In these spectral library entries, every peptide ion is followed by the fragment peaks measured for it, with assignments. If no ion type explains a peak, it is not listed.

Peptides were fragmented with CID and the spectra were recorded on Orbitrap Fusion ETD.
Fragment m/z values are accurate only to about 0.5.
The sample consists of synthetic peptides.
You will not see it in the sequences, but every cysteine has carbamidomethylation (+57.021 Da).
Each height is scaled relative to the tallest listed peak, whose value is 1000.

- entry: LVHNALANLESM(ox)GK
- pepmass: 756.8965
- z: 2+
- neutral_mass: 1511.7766
ProductMz	Int.	annotation
1164.5	79	y11 M+1
1163.5	166	y11
1075.5	118	b10
1049.5	142	y10
979.5	93	y9 M+1
978.5	251	y9
866.4	93	y8 M+1
865.4	234	y8
794.5	133	y7
747.6	1000	precursor-18(2+)
719.5	180	b7
700.6	122	y13(2+)
655.5	79	b12(2+)
650.9	877	y12(2+)
648.5	177	b6
535.3	139	b5
Confidence in the match: near certain, 99%

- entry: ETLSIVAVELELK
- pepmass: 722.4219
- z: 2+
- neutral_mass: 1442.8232
ProductMz	Int.	annotation
1298.7	99	b12 M+1
1297.7	151	b12
1100.6	197	y10
1037.6	86	b10-18
1014.6	112	y9 M+1
1013.6	171	y9
942.5	91	b9
924.5	99	b9-18
901.6	351	y8 M+1
900.5	1000	y8
802.4	248	y7 M+1
801.5	646	y7
795.5	161	b8-18
731.5	95	y6 M+1
730.5	359	y6
713.2	626	precursor-18(2+)
697.4	107	b7-18 M+1
696.4	263	b7-18
643.4	110	b6
632.4	145	y5 M+1
631.4	484	y5
626.4	131	b6-18 M+1
625.4	282	b6-18
607.4	149	y11(2+)
544.3	86	b5
526.3	280	b5-18
502.3	206	y4
413.3	97	b4-18
389.2	101	y3
Confidence in the match: near certain, 99%

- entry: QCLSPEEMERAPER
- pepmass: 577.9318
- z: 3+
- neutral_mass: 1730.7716
ProductMz	Int.	annotation
722.5	150	y12(2+)
697.3	21	b6-18
666.0	282	y11(2+)
622.5	536	y10(2+)
572.2	1000	precursor-18(3+)
509.4	41	y8(2+)
473.2	21	y4 M+1
472.2	103	y4
454.2	27	y4-18
386.3	11	b3-17 M+1
385.2	48	b3-17
272.1	40	b2-17
Confidence in the match: near certain, 99%

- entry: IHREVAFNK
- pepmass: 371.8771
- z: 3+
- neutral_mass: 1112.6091
ProductMz	Int.	annotation
501.0	1000	y8(2+)
484.2	79	b8(2+)
480.4	31	y4 M+1
479.4	140	y4
432.5	327	y7(2+)
427.5	69	b7(2+)
409.3	10	y3 M+1
408.2	44	y3
366.1	223	precursor-18(3+)
353.9	74	b6(2+)
334.3	421	y8(3+)
318.3	121	b5(2+)
268.7	45	b4(2+)
251.1	58	b2
147.1	24	y1
129.1	31	y1-18
Confidence in the match: near certain, 99%

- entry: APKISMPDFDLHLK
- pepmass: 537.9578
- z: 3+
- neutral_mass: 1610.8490
ProductMz	Int.	annotation
985.5	95	y8 M+1
984.5	190	y8
888.5	64	y7 M+1
887.4	137	y7
841.4	79	b8 M+1
840.4	163	b8
773.5	99	y6 M+1
772.5	329	y6
733.6	159	b13(2+)
722.6	230	y12(2+)
677.0	145	b12(2+)
658.6	165	y11(2+)
629.4	220	b6 M+1
628.4	644	b6
626.4	94	y5 M+1
625.4	245	y5
610.4	108	b6-18
601.9	73	y10(2+)
558.4	85	y9(2+)
532.0	236	precursor-18(3+)
514.4	317	y13(3+)
511.5	46	y4 M+1
510.3	155	y4
497.3	94	b5
492.8	1000	y8(2+)
482.2	531	y12(3+)
480.3	84	b5-17
420.9	146	b8(2+)
410.3	57	b4
397.3	59	y3
386.9	375	y6(2+)
260.2	55	y2
Confidence in the match: near certain, 99%

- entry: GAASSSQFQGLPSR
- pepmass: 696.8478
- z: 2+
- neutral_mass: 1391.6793
ProductMz	Int.	annotation
1218.5	26	b13
1107.6	24	y10 M+1
1106.5	57	y10
1035.5	322	b11 M+1
1034.5	796	b11
1020.6	44	y9 M+1
1019.5	95	y9
1016.4	248	b11-18
933.4	27	y8 M+1
932.5	54	y8
922.4	14	b10 M+1
921.4	49	b10
865.4	37	b9 M+1
864.4	148	b9
846.4	37	b9-18
805.5	52	y7 M+1
804.5	131	y7
736.3	47	b8
687.7	137	precursor-18(2+)
658.4	20	y6 M+1
657.4	118	y6
632.9	83	y12(2+)
597.5	64	y11(2+)
589.3	42	b7
571.2	24	b7-18
530.4	36	y5 M+1
529.3	264	y5
472.3	76	y4
374.2	15	b5
360.2	134	y3 M+1
359.2	1000	y3
341.2	33	y3-18
Confidence in the match: near certain, 99%